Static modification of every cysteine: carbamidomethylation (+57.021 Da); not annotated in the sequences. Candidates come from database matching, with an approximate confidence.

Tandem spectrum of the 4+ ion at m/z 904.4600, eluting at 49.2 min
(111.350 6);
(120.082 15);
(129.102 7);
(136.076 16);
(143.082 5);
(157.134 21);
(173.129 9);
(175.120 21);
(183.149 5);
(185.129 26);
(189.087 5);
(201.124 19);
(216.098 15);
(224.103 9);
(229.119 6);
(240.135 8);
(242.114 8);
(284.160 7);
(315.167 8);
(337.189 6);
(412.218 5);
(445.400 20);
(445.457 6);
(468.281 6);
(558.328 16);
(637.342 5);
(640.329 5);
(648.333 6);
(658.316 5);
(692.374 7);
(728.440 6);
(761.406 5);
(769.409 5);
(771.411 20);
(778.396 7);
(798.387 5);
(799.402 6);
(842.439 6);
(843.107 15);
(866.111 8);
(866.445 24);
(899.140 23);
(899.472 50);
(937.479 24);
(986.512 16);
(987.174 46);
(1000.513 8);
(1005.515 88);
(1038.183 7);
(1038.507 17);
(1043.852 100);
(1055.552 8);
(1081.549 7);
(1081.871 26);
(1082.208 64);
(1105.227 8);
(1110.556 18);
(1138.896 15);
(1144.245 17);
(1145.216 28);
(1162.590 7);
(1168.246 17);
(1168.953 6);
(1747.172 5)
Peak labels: 175.120: y1 +R; 648.333: y6; 761.406: y7 +L; 771.411: y13++; 842.439: y21+++; 866.111: y22+++ +A; 899.140: y23+++ +V; 937.479: y24+++ +D; 986.512: y25+++ +F; 1005.515: y26+++ +G; 1043.852: y27+++ +D; 1081.549: y28+++ +L; 1110.556: y29+++ +S; 1144.245: y30+++ +T; 185.129: b2 +IA; 468.281: b5-H2O; 640.329: b7-H2O; 157.134: a2; 173.129: int SL-CO; 189.087: int TS; 201.124: int SL; 216.098: int QS; 229.119: int LD; 315.167: int SVQ; 120.082: immonium F; 136.076: immonium Y; 866.445: y22+++ isotope; 899.472: y23+++ isotope
Assignment: IATSLDGFDVASVQQQRQEQSYFVRLGSLSER 90%
PTMs: none
Elemental formula: C156H248N46O53
Intensity explained: 57%

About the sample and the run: Species sampled: Homo sapiens. The peptides result from digestion with trypsin. Fragmentation method: HCD.